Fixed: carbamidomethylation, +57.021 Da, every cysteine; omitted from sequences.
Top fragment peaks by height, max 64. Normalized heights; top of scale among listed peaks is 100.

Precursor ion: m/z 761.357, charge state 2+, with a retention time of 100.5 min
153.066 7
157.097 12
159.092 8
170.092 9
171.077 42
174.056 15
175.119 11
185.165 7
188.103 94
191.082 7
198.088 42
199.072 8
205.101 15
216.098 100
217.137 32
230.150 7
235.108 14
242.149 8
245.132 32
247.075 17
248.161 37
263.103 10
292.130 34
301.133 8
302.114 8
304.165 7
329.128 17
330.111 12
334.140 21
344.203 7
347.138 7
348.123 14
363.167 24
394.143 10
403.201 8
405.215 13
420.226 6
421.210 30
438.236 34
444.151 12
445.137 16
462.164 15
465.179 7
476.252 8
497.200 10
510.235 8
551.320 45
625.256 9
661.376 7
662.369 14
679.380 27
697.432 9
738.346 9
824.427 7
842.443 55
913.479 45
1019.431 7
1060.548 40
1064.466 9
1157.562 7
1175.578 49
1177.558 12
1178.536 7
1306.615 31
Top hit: NTMDFAYQLW(kyn)TK - 0.90
Formula: C69H100N16O21S
Intensity explained: 76%
Cleavages seen: 9 of 11
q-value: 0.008
Stretches of unproven order: N1-T2, T11-K12
Labelled peaks:
153.066 7 none
157.097 12 none
159.092 8 W immonium
170.092 9 none
171.077 42 none
174.056 15 none
175.119 11 none
185.165 7 none
188.103 94 a2
191.082 7 none
198.088 42 b2-H2O
199.072 8 b2-NH3
205.101 15 none
216.098 100 b2
217.137 32 none
230.150 7 y2-H2O
235.108 14 int. AY
242.149 8 int. QL
245.132 32 none
247.075 17 int. MD
248.161 37 y2
263.103 10 int. DF
292.130 34 int. YQ
301.133 8 none
302.114 8 none
304.165 7 int. LW(kyn)
329.128 17 b3-H2O
330.111 12 b3-NH3
334.140 21 int. DFA
344.203 7 none
347.138 7 b3
348.123 14 int. TMD
363.167 24 int. AYQ
394.143 10 int. MDF
403.201 8 none
405.215 13 int. YQL
420.226 6 y3-H2O
421.210 30 y3-NH3
438.236 34 y3
444.151 12 b4-H2O
445.137 16 b4-NH3
462.164 15 b4
465.179 7 int. MDFA
476.252 8 int. AYQL
497.200 10 int. DFAY
510.235 8 int. FAYQ
551.320 45 y4
625.256 9 none
661.376 7 none
662.369 14 none
679.380 27 y5
697.432 9 none
738.346 9 none
824.427 7 y6-H2O
842.443 55 y6
913.479 45 y7
1019.431 7 none
1060.548 40 y8
1064.466 9 none
1157.562 7 y9-H2O
1175.578 49 y9
1177.558 12 none
1178.536 7 none
1306.615 31 y10

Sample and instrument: The sample under study is from Bombyx mori. Sample details: material: whole animal; time: egg, freshly laid (white); stage: egg. The peptides come from proteins digested with trypsin. Peptides were fragmented with HCD and the spectra were recorded on Orbitrap Exploris 480.